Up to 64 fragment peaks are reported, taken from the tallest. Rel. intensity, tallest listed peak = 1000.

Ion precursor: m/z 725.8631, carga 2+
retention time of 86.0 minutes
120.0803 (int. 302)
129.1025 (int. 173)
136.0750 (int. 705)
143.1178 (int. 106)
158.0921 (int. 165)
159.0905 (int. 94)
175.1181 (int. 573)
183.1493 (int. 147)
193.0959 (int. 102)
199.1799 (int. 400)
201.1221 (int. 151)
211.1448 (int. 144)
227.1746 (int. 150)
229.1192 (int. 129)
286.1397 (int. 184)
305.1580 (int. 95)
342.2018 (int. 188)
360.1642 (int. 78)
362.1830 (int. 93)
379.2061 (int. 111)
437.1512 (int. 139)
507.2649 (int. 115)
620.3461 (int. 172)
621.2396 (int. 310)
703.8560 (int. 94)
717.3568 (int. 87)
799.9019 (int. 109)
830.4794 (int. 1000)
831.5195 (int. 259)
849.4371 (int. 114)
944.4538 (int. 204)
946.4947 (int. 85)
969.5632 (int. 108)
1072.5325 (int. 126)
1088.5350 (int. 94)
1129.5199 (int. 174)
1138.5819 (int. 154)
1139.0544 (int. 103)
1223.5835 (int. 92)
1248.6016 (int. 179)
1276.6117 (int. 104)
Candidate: C[Pyro-carbamidomethyl]TGYRPILQGFR
Certainty: 0.35
Could also be: something unlisted, probability 0.65
Explained peaks: y7 (830.4794), Y immonium (136.0750), y1 (175.1181), internal IL-CO (199.1799), b5 (621.2396), F immonium (120.0803), b8 (944.4538), y5 (620.3461), y1-NH3 (158.0921), internal IL (227.1746), internal PI-CO (183.1493), internal PI (211.1448), b9 (1072.5325), y4 (507.2649), y3 (379.2061), y8-NH3 (969.5632), b11 (1276.6117), y2-NH3 (305.1580), y3-NH3 (362.1830), precursor-NH3++ (717.3568)

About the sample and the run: The analysed material came from Rattus norvegicus. Digestion enzyme: trypsin. The mass spectrometer was Q Exactive.